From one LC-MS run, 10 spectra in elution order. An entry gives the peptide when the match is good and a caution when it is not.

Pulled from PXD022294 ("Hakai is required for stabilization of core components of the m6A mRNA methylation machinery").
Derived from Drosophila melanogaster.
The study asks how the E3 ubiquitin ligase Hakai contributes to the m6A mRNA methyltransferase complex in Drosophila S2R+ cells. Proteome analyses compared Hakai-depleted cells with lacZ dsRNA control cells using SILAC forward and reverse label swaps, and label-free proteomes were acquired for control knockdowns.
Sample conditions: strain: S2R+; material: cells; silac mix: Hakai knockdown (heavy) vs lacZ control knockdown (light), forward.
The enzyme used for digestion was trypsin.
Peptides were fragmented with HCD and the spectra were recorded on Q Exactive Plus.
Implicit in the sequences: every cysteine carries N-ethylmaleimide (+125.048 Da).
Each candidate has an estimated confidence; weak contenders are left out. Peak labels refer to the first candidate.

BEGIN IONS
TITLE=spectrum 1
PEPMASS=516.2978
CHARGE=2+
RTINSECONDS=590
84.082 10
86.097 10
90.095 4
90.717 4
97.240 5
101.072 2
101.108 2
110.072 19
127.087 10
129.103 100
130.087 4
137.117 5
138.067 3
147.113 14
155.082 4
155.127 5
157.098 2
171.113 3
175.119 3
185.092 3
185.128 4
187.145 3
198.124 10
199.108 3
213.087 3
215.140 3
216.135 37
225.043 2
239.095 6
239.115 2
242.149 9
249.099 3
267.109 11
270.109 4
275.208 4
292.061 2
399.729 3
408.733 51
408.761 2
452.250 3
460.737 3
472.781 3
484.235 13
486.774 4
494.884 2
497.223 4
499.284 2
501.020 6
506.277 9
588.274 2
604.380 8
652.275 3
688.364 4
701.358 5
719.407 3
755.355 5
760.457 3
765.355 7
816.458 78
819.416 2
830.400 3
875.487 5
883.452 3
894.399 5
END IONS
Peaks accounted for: no assignments
ID: unassigned
Measured neutral mass: 1030.581 Da

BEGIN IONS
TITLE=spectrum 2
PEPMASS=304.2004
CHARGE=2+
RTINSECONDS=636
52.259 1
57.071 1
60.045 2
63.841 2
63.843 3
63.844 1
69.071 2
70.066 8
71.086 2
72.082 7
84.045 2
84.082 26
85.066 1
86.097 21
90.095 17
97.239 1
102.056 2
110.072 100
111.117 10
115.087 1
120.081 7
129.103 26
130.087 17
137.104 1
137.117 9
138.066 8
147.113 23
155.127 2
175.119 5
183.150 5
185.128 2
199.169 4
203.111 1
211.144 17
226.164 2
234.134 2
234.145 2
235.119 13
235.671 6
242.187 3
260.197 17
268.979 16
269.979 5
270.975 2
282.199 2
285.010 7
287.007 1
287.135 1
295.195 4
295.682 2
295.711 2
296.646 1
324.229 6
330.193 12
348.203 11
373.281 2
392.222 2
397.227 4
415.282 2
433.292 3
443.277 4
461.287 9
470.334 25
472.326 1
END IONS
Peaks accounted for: no assignments
ID: no peptide assigned
Measured neutral mass: 606.386 Da

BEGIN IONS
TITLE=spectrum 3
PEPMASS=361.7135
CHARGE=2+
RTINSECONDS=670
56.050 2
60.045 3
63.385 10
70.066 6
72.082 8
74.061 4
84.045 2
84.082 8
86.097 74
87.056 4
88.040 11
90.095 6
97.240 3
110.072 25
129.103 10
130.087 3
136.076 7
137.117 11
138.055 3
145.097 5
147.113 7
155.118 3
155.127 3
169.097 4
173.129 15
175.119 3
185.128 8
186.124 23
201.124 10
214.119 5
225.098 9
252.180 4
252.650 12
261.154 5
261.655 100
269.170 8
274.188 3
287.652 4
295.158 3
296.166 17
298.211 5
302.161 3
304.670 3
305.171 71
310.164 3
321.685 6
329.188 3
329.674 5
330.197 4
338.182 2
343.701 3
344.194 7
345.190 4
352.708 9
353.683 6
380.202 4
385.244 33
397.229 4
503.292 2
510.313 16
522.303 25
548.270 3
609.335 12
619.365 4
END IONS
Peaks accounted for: no assignments
ID: no reliable match
Measured neutral mass: 721.412 Da

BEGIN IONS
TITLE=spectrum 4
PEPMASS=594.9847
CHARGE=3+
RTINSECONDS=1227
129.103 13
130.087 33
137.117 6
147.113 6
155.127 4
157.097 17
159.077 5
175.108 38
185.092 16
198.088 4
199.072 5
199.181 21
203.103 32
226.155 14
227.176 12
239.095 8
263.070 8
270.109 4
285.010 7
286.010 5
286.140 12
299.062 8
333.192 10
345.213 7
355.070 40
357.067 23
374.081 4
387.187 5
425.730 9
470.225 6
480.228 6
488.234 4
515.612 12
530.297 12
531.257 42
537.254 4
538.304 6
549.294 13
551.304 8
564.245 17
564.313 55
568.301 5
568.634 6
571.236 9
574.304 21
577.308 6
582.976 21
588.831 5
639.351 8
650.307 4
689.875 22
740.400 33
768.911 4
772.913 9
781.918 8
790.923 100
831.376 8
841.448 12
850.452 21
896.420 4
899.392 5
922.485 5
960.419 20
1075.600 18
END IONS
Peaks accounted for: y_1 +K at 147.113, y_3^2+ +TT at 175.108, y_5 +TT at 551.304, y_8 +PTT at 850.452, y_8^2+ at 425.730, y_10 +PK at 1075.600, y_10^2+ at 538.304, y_11^2+ +T at 588.831, y_12^2+ +T at 639.351, y_13^2+ +T at 689.875, y_14^2+ +T at 740.400, y_15^2+ +T at 790.923, y_16^2+ +T at 841.448, b_2 +TT at 203.103, y_1-18 at 129.103, y_1-17 at 130.087, y_15-18^2+ at 781.918, b_2-18 at 185.092, b_3-18 at 286.140, b_4-18 at 387.187, b_5-18 at 488.234, int(PK) at 226.155
ID: TTTTTTTPKPTTTTTTK (confident)
Share of listed intensity explained: 46%
Bond coverage: 11 of 16
Species: Drosophila melanogaster
Measured neutral mass: 1781.932 Da

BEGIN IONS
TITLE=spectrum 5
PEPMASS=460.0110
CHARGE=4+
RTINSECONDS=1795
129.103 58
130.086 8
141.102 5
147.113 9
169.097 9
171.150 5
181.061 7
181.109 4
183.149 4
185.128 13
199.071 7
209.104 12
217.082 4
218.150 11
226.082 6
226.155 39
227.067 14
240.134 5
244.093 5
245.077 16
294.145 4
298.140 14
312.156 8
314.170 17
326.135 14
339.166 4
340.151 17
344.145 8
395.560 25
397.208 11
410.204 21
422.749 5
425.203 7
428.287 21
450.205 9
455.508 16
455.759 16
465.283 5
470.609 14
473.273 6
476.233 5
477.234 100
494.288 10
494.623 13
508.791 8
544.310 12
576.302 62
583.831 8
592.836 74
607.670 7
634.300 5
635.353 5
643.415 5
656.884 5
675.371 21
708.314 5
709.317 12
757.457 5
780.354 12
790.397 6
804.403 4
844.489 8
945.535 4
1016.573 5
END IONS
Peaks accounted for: no assignments
ID: no peptide assigned
Measured neutral mass: 1836.015 Da

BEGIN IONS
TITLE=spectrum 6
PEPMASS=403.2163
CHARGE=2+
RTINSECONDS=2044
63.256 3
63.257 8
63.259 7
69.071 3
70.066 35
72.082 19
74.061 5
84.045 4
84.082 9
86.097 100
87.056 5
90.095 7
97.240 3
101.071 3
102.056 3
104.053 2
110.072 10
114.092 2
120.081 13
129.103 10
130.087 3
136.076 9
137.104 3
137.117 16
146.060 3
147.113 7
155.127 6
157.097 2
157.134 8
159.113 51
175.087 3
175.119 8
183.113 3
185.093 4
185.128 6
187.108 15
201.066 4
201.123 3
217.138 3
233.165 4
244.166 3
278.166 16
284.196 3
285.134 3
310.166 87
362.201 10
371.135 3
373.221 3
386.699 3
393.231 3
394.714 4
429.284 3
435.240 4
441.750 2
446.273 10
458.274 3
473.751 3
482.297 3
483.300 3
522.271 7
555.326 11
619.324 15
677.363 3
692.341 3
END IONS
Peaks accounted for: y_1 +R at 175.119, y_3 +LM[Oxidation] at 435.240, y_4 +S at 522.271, y_5 +P at 619.324, y_5^2+ at 310.166, b_2 +SV at 187.108, y_4-64 at 458.274, y_5-64 at 555.326, y_5-64^2+ at 278.166, a_2 at 159.113, int(PS-28) at 157.097, int(SL-18) at 183.113, int(PS) at 185.093, int(SL) at 201.123, imm. P at 70.066, imm. V at 72.082, imm. L/I at 86.097, imm. M at 104.053
ID: SVPSLM[Oxidation]R (doubtful)
Measured neutral mass: 804.418 Da

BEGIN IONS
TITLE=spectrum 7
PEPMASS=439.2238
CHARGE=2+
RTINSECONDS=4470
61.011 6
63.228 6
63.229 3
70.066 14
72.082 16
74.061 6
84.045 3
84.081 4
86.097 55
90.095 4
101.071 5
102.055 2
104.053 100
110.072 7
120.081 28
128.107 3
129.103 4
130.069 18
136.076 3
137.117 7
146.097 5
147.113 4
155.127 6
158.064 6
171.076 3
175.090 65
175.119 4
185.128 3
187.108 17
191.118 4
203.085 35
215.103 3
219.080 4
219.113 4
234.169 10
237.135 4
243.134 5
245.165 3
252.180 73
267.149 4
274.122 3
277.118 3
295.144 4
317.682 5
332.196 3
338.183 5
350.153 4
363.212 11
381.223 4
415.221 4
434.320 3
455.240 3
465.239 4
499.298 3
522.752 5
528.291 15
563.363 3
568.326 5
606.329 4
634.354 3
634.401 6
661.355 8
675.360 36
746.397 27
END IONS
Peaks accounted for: no assignments
ID: unidentified
Measured neutral mass: 876.433 Da

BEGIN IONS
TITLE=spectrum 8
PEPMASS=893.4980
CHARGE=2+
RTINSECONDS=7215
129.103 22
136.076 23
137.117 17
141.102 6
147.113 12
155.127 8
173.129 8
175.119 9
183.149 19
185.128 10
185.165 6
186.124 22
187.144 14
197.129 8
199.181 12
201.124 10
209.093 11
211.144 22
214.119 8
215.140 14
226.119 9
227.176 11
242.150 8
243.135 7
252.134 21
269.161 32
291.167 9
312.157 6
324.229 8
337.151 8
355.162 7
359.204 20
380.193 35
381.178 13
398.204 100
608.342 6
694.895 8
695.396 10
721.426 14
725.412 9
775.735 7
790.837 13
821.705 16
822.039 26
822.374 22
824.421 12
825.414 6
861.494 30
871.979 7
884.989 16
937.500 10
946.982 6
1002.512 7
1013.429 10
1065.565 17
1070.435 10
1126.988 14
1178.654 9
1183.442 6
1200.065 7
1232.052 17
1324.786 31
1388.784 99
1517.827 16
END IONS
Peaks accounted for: no assignments
ID: no reliable match
Measured neutral mass: 1784.981 Da

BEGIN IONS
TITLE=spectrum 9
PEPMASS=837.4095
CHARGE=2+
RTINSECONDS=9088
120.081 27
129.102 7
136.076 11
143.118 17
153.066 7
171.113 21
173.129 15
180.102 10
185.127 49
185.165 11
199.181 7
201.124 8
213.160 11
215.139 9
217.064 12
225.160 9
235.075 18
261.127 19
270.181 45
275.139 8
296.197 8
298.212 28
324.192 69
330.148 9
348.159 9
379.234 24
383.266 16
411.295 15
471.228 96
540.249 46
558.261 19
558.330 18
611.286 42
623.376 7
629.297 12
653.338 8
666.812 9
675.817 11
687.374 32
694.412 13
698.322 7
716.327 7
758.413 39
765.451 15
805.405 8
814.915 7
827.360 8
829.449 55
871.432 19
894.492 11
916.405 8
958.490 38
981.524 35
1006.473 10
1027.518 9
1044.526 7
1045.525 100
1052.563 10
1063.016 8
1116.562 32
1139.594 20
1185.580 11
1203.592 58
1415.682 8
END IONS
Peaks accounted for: no assignments
ID: none found
Measured neutral mass: 1672.804 Da

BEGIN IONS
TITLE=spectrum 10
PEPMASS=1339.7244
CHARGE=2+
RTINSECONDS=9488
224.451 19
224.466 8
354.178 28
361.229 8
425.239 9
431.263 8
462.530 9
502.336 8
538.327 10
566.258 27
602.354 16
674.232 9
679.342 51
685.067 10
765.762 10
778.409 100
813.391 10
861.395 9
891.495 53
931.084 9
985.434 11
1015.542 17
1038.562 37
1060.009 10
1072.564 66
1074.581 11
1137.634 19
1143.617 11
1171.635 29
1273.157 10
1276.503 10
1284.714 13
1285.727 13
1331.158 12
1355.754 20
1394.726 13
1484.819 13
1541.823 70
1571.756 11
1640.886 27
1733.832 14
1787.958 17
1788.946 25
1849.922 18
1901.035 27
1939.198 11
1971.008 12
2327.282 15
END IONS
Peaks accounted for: no assignments
ID: no peptide assigned
Measured neutral mass: 2677.434 Da